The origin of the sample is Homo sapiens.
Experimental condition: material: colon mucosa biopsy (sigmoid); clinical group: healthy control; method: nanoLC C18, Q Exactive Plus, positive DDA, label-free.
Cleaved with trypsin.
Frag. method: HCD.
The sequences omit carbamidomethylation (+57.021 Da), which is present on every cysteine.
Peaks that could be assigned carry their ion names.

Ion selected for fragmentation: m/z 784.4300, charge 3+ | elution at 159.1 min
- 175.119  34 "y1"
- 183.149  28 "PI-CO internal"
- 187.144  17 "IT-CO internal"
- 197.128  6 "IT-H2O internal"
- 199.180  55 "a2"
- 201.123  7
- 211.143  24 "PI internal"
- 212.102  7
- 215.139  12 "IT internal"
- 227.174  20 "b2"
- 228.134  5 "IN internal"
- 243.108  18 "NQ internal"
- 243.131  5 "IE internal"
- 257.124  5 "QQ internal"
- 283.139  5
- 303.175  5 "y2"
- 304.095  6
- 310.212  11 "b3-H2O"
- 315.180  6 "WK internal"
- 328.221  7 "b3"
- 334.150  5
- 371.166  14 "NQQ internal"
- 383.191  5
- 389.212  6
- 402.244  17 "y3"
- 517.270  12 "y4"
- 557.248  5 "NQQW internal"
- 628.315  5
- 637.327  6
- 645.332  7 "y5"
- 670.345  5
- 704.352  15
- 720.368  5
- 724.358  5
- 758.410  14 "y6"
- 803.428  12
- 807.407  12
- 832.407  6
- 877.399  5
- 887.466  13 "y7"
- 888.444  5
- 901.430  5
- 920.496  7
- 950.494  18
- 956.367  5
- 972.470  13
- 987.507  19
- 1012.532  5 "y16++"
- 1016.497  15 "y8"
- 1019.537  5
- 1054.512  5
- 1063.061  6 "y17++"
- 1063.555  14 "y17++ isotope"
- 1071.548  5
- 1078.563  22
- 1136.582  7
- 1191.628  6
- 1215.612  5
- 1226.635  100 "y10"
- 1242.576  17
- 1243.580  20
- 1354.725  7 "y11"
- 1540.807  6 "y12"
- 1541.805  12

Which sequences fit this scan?
#1 LITINQQWKPIEELQN[+0.9840]VQR	0.98